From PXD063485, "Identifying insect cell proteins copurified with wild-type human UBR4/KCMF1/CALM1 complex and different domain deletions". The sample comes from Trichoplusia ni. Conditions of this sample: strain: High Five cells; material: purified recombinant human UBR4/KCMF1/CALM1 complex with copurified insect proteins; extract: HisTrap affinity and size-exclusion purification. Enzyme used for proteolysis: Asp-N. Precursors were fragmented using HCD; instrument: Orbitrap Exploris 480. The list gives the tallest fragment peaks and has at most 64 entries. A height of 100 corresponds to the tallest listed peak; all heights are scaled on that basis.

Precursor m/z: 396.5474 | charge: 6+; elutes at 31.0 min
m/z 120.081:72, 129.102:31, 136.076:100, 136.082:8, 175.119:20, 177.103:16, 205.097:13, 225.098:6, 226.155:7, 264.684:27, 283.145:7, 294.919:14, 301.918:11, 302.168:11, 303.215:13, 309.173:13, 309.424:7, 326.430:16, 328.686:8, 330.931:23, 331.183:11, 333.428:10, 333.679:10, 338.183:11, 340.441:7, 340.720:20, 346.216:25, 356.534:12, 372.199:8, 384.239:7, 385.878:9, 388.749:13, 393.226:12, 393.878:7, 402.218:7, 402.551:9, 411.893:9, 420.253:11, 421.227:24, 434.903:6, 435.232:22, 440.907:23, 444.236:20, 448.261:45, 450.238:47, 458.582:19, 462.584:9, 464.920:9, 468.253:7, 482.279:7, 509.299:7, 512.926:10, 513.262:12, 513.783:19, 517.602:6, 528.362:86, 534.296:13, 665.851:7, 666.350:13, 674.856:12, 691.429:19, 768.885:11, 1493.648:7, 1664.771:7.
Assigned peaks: F immonium = 120.081; Y immonium = 136.076; y1 = 175.119; int. GF-CO = 177.103; int. GF = 205.097; b2 = 225.098; int. PK = 226.155; y4++ = 264.684; y2 = 303.215; b5++ = 328.686; y5++ = 346.216; b9+++ = 356.534; b6++ = 372.199; b10+++ = 402.218; b10+++ isotope = 402.551; b11+++ = 421.227; y7++ = 448.261; b12+++ = 450.238; b4 = 509.299; b14+++ = 512.926; b14+++ isotope = 513.262; y8++ = 513.783; y4 = 528.362; b9++ = 534.296; b12-H2O++ = 665.851; b12++ = 674.856; y5 = 691.429; b14++ = 768.885
Peptide call: SHRKFSAPRHGSMGFYPKKR (0.99)
Calculated mass: 2373.2389 Da
Matched intensity: 60%
Cleavages seen: 14 of 19
From protein: 60S ribosomal protein L3 (LOC113506956, A0A7E5WYP5)
Position in protein: 2-21
Taxon: Trichoplusia ni
Measured neutral mass: 2373.241 Da
Peptide ends: one end was not made by the enzyme